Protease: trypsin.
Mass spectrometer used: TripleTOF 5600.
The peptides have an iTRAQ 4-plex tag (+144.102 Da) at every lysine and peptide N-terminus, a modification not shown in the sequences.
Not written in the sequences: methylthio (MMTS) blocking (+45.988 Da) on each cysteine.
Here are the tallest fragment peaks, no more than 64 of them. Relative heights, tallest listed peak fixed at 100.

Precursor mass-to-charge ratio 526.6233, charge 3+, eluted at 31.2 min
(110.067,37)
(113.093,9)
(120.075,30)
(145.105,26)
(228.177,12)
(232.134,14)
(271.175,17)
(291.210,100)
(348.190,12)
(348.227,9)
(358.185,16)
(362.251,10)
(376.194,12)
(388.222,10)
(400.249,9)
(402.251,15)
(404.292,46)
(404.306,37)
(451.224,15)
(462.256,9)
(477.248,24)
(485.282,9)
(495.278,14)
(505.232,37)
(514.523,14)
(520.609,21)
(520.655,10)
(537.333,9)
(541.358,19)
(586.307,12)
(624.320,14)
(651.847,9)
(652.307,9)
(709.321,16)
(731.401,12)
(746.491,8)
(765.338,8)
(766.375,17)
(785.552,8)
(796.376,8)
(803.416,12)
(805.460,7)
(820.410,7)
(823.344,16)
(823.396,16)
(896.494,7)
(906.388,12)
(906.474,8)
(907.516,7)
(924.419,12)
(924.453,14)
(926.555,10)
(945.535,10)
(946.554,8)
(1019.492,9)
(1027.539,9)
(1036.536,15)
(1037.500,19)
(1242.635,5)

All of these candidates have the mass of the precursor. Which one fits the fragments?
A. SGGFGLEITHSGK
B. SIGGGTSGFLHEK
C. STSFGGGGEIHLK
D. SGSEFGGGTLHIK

SGSEFGGGTLHIK (D). Totals of matched b and y ions: 1 for A, 2 for B, 6 for C and 10 for D.

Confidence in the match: confident, 99%
Explained peaks: 291.210 y1 | 358.185 b3-H2O | 376.194 b3 | 404.292 y2 | 505.232 b4 | 520.609 parent-H2O^3+ | 541.358 y3 | 652.307 b5 | 709.321 b6 | 924.419 b9 | 926.555 y8 | 1019.492 b10-H2O | 1037.500 b10